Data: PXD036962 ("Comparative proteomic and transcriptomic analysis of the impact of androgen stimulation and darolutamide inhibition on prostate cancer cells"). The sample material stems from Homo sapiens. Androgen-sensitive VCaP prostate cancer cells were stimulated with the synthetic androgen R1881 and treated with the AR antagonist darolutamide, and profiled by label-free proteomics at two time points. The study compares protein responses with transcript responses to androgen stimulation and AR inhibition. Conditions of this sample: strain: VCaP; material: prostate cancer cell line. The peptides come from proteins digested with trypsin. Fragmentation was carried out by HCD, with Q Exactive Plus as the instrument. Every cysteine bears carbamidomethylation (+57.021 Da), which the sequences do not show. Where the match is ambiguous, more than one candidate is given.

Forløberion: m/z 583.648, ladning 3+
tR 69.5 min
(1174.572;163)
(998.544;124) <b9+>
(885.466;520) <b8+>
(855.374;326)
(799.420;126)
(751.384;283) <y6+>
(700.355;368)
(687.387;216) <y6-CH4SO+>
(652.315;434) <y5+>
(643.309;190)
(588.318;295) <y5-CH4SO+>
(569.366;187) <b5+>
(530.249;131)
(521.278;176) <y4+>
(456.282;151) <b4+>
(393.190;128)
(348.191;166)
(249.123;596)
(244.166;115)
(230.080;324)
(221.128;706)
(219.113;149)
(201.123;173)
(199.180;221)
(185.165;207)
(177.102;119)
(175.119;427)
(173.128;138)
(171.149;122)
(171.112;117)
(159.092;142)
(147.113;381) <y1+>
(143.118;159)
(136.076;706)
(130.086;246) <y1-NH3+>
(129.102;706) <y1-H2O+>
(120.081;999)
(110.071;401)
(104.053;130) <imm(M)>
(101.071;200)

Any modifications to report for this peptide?
Yes - oxidation on M13.

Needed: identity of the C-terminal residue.
Lysine, written K.

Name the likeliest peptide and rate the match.
KLDVLSNDLVMNM(ox)LK
Confidence: fairly high, 95%
Next best: KLDVLSNDLVM(ox)NMLK (very low, 5%)
Too few site-determining ions to place the modification firmly.

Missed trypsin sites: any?
The peptide has 1, after K1.

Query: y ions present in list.
y1, y4, y5 and y6.

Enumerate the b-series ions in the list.
b4, b5, b8 and b9.